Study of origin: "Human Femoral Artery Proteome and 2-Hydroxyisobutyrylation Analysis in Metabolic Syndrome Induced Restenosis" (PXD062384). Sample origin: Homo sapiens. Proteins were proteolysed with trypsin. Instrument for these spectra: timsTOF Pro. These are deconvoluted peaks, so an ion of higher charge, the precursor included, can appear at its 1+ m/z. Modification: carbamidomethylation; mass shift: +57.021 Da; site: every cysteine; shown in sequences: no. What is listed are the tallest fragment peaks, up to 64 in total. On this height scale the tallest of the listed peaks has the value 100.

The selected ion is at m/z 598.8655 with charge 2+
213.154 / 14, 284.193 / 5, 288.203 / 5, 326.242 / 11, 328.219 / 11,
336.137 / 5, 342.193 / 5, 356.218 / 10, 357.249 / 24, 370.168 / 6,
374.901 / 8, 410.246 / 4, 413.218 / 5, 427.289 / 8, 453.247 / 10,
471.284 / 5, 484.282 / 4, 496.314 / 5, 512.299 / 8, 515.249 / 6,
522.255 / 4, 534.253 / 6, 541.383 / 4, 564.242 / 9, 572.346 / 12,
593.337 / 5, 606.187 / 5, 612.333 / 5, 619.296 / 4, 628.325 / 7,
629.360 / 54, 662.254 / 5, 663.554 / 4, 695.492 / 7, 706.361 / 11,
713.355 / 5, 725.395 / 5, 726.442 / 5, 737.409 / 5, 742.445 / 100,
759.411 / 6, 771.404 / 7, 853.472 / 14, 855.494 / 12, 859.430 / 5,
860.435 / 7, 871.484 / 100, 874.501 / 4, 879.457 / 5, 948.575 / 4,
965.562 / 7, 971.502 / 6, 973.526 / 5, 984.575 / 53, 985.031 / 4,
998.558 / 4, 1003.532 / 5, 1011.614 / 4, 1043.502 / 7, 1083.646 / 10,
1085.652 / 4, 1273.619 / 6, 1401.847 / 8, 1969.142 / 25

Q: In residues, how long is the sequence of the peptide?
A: It contains 11 residues.

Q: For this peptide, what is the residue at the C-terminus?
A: The residue is lysine (K).

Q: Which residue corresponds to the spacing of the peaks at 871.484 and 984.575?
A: Observed difference: 113.091. Matching residue: leucine or isoleucine (L/I). Residue mass: 113.084.

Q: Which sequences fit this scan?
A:
1. IVIELGTNPLK [0.99]

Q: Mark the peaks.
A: y7 at 742.445 | y8 at 871.484 | y6 at 629.360 | y9 at 984.575 | y3 at 357.249 | y8-H2O at 853.472 | y5 at 572.346 | b3 at 326.242 | internal IEL at 356.218 | y10 at 1083.646 | y4 at 471.284 | b7 at 726.442 | y6-NH3 at 612.333 | y9-NH3++ at 484.282